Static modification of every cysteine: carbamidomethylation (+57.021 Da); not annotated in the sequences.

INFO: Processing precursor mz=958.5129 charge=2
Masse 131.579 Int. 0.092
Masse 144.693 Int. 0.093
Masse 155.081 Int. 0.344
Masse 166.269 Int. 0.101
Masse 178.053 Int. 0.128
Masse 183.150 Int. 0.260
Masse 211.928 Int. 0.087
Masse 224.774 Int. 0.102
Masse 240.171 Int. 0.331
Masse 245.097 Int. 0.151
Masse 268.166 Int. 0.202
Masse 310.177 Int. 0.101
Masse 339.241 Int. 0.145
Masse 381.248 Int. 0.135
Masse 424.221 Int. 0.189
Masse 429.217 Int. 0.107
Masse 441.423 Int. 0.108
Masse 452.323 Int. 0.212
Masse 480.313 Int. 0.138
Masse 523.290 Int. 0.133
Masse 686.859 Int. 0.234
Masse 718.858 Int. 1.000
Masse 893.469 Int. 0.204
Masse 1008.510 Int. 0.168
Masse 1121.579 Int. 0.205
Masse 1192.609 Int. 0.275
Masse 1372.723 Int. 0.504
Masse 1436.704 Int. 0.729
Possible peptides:
- LVGPIPM(ox)AIDAADIVNYK (confidence 0.90)
Modified residues: oxidation on M7 | Formula: C87H142N20O26S | Monoisotopic mass: 1915.0125 Da | Matched intensity: 68% | Bonds covered: 8 of 17 | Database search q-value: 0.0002 | Measured neutral mass: 1915.011 Da
Peak annotations:
y2 310.18
y3 424.22
y4 523.29
y8 893.47
y9 1008.51
y10 1121.58
y11 1192.61
y13 1436.70
y13++ 718.86
b5 480.31
y13-CH4SO++ 686.86
a5 452.32
internal-GP 155.08
internal-PM(ox) 245.10
internal-GPI 268.17
internal-IPM(ox)A 429.22

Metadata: The peptides result from digestion with trypsin. Run on Q Exactive, fragmented with HCD.